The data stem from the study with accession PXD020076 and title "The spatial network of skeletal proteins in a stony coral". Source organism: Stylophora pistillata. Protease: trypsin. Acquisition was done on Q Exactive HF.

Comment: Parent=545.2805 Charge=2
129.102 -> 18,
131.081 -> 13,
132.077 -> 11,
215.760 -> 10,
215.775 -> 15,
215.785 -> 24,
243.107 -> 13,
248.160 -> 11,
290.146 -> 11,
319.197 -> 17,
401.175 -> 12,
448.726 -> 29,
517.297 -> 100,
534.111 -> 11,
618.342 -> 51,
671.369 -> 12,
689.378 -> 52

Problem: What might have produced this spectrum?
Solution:
* ASNQATPTATK	confident

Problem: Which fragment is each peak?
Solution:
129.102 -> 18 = y(1)-H2O,
131.081 -> 13 = a(2),
132.077 -> 11 = unassigned,
215.760 -> 10 = unassigned,
215.775 -> 15 = unassigned,
215.785 -> 24 = unassigned,
243.107 -> 13 = internal NQ,
248.160 -> 11 = y(2),
290.146 -> 11 = unassigned,
319.197 -> 17 = y(3),
401.175 -> 12 = b(4),
448.726 -> 29 = unassigned,
517.297 -> 100 = y(5),
534.111 -> 11 = unassigned,
618.342 -> 51 = y(6),
671.369 -> 12 = y(7)-H2O,
689.378 -> 52 = y(7)

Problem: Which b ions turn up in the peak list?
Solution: b4.